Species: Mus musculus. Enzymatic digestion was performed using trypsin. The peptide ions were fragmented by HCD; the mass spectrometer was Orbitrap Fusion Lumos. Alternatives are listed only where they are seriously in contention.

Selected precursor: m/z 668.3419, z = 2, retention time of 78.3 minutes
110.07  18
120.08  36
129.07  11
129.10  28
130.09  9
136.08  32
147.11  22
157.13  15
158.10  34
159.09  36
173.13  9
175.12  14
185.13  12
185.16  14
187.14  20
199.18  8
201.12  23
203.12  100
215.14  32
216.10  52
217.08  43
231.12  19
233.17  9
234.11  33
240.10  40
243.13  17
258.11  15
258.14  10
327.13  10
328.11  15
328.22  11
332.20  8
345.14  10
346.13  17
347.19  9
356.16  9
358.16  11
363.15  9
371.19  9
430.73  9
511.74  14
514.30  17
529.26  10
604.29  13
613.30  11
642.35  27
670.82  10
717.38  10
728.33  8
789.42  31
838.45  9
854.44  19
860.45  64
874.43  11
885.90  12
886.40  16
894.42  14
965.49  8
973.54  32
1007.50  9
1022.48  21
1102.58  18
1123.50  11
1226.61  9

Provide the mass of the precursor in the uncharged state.
That works out to 1334.669 Da: (m/z − 1.00728) × 2.

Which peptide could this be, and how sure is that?
VGKDELFALEQS [almost certain]

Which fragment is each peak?
imm(F) at 120.08, a2 at 129.10, y2-H2O at 216.10, y2-NH3 at 217.08, y2 at 234.11, LFA internal at 332.20, y3-H2O at 345.14, y3-NH3 at 346.13, DEL internal at 358.16, y3 at 363.15, LEQ internal at 371.19, b8++ at 430.73, b5 at 529.26, b6 at 642.35, b7 at 789.42, b8 at 860.45, b9 at 973.54, b10 at 1102.58

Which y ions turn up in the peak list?
y2 and y3.

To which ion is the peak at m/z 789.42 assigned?
m/z 789.42 corresponds to b7, i.e. the first 7 residues (VGKDELF), charge 1+.